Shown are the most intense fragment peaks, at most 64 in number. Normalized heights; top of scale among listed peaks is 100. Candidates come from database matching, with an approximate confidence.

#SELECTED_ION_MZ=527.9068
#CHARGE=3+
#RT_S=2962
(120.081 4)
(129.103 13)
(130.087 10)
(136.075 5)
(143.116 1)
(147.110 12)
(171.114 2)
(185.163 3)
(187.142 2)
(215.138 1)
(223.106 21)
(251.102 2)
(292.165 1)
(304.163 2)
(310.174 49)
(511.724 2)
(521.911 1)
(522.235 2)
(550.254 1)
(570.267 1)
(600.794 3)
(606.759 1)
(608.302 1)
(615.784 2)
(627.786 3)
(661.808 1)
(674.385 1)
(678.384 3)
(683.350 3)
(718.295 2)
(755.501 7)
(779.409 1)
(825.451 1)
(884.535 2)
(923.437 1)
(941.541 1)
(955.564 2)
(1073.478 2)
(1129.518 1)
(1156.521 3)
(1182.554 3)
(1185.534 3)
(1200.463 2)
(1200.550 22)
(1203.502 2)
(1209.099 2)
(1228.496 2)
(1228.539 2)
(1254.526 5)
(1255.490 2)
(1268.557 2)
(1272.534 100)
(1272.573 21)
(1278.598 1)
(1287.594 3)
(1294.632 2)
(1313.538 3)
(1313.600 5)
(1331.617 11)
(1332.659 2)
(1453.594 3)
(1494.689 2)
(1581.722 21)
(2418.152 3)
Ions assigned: y1 = 147.110; y2 = 310.174; y6 = 718.295; y11^2 = 615.784; y12 = 1331.617; y13 = 1494.689; b2 = 251.102; b12 = 1272.534; y1-H2O = 129.103; y1-NH3 = 130.087; y2-H2O = 292.165; y10-H2O^2 = 550.254; y12-H2O = 1313.600; b12-H2O = 1254.526; a2 = 223.106; p-H2O^3 = 521.911; p-NH3^3 = 522.235; int(TI-CO) = 187.142; int(TI) = 215.138; Imm-Y = 136.075
Interpretation: SYTITGLQPGTDYK plus a potassium ion in place of a proton (+37.956 Da), site not determined
ID confidence: 25%
Measured neutral mass: 1580.699 Da

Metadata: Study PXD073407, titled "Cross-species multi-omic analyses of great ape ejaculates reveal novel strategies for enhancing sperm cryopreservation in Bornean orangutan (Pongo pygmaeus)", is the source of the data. Species listed for the study: Pan troglodytes and Pongo pygmaeus. Recorded for this sample: material: sperm cells. enzyme=trypsin. The data come from Orbitrap Fusion.